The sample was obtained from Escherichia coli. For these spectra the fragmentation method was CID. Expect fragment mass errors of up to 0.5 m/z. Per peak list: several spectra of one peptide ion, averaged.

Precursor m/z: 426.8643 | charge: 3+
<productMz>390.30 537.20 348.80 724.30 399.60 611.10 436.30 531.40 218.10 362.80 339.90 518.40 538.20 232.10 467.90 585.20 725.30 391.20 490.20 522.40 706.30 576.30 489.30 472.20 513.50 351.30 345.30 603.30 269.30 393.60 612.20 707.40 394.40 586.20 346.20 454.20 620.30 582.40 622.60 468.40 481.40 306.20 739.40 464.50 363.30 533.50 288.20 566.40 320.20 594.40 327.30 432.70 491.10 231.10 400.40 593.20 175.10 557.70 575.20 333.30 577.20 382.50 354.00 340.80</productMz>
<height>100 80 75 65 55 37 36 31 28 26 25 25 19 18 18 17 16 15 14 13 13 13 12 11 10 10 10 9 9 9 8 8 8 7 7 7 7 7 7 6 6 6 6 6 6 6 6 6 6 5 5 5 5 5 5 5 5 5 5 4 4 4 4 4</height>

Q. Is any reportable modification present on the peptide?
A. Modified: yes (oxidation on M5).

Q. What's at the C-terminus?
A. K (lysine).

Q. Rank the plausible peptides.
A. {"ENTHM[Oxidation]LFGDAK": "99%"}

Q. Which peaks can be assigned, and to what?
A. 218.10 is y2, 269.30 is y5^2, 345.30 is b3, 362.80 is b6-H2O^2, 390.30 is y4, 391.20 is y4 M+1, 399.60 is y7^2, 436.30 is b7-H2O^2, 467.90 is y8^2, 518.40 is y9^2, 522.40 is b9-H2O^2, 531.40 is b9^2, 537.20 is y5, 538.20 is y5 M+1, 575.20 is y10^2

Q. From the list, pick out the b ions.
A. b3 and b9.

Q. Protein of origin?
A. NAD(P) transhydrogenase subunit beta (pntB, P0AB67), residues 442 to 452.

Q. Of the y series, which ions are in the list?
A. y2, y4, y5, y7, y8, y9 and y10.